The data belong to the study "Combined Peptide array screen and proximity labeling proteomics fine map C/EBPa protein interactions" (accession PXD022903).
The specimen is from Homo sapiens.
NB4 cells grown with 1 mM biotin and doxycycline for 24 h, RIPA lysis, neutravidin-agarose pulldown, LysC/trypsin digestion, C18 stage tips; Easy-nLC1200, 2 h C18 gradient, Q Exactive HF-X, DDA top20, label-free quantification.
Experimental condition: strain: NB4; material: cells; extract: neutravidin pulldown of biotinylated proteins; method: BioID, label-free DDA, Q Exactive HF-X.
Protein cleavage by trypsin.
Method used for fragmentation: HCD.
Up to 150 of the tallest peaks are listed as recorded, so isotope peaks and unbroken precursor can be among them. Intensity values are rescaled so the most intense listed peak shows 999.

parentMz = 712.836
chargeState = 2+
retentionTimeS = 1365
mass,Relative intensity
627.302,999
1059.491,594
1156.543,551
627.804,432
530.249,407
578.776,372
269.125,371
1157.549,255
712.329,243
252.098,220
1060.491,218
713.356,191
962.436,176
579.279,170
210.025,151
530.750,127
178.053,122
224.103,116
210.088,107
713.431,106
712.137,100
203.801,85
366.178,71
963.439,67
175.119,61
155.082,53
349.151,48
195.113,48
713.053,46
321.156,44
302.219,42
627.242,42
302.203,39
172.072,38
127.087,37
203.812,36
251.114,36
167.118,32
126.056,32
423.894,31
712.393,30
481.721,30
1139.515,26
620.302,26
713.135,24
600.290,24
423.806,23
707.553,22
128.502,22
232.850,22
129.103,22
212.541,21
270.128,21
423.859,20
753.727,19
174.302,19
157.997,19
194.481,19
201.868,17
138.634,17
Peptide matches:
- NGPPPPNMTTNER	99%
PTMs: none
Elemental formula: C58H93N19O21S
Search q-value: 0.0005
Species: Homo sapiens
Neutral mass: 1423.657 Da
Labelled peaks:
y_1 175.12
y_5 620.30
y_8 962.44
y_8 2+ 481.72
y_9 1059.49
y_9 2+ 530.25
y_10 1156.54
y_10 2+ 578.78
y_11 2+ 627.30
b_2 172.07
b_3 269.13
b_4 366.18
y_10-NH3 1139.52
b_3-H2O 251.11
b_3-NH3 252.10
b_4-NH3 349.15
internal-GP-CO 127.09
internal-GP 155.08
internal-PP-CO 167.12
internal-PP 195.11
b_3 isotope 270.13
y_9 2+ isotope 530.75
y_10 2+ isotope 579.28
y_11 2+ isotope 627.80
y_8 isotope 963.44
y_9 isotope 1060.49
y_10 isotope 1157.55